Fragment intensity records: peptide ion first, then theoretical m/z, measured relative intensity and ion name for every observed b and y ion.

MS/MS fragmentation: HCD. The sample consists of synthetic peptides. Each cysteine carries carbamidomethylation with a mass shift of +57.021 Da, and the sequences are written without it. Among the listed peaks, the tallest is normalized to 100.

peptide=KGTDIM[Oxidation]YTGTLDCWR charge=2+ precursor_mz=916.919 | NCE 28
(1704.736;11) y14
(1431.640;24) y11
(1318.555;45) y10
(1312.609;29) b12
(1171.520;55) y9
(1008.457;59) y8
(926.429;8) b8
(907.409;100) y7
(825.381;5) b7
(749.340;9) y5
(662.318;9) b6
(636.256;14) y4
(521.229;74) y3
(515.282;34) b5
(402.198;48) b4
(287.171;9) b3
(175.119;27) y1

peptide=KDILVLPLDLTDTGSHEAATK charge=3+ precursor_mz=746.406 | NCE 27
(1555.760;13) y15
(1117.512;25) y11
(1055.057;15) y20(2+)
(1016.464;19) y10
(1007.614;29) b9
(997.544;15) y19(2+)
(941.002;19) y18(2+)
(901.437;20) y9
(884.460;36) y17(2+)
(834.926;60) y16(2+)
(800.390;21) y8
(778.384;100) y15(2+)
(682.450;54) b6
(673.315;11) y13(2+)
(656.336;13) y6
(569.366;44) b5
(559.260;20) y11(2+)
(519.277;9) y5
(508.736;11) y10(2+)
(470.297;11) b4
(451.222;20) y9(2+)
(390.235;9) y4
(357.213;18) b3
(248.160;13) y2
(244.129;19) b2
(147.113;27) y1

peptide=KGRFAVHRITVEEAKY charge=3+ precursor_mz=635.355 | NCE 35
(861.992;14) b15(2+)
(797.944;52) b14(2+)
(762.426;100) b13(2+)
(697.904;34) b12(2+)
(633.383;4) b11(2+)
(623.333;2) y10(2+)
(583.849;5) b10(2+)
(476.783;4) b8(2+)
(381.213;2) y3
(342.225;3) b3
(310.176;11) y2
(186.124;2) b2
(182.081;30) y1

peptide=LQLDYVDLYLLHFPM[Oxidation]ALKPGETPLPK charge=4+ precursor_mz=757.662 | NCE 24
(1394.771;1) y13
(1393.745;1) y24(2+)
(1392.738;1) b24(2+)
(1337.203;1) y23(2+)
(1279.690;1) y22(2+)
(1236.651;1) b10
(1198.158;1) y21(2+)
(1150.683;1) y11
(1148.624;3) y20(2+)
(1123.567;1) b9
(1095.587;1) b18(2+)
(1091.111;1) y19(2+)
(1034.569;4) y18(2+)
(1031.540;1) b17(2+)
(974.997;2) b16(2+)
(972.186;3) y25(3+)
(961.178;1) b25(3+)
(960.504;1) b8
(953.037;4) y17(2+)
(929.499;100) y24(3+)
(928.828;1) b24(3+)
(896.495;5) y16(2+)
(891.805;32) y23(3+)
(891.133;1) b23(3+)
(858.782;1) b22(3+)
(853.462;11) y22(3+)
(847.420;1) b7
(839.953;9) y15(2+)
(838.467;12) y8
(817.435;1) b13(2+)
(799.108;10) y21(3+)
(771.423;5) y14(2+)
(766.085;8) y20(3+)
(743.901;1) b12(2+)
(741.414;1) y7
(732.393;1) b6
(727.743;5) y19(3+)
(697.889;5) y13(2+)
(690.048;2) y18(3+)
(635.694;1) y17(3+)
(633.324;1) b5
(597.999;1) y16(3+)
(575.845;1) y11(2+)
(560.304;1) y15(3+)
(555.350;1) y5
(483.785;1) y9(2+)
(470.261;3) b4
(454.302;1) y4
(419.737;3) y8(2+)
(355.234;7) b3
(244.166;7) y2
(242.150;57) b2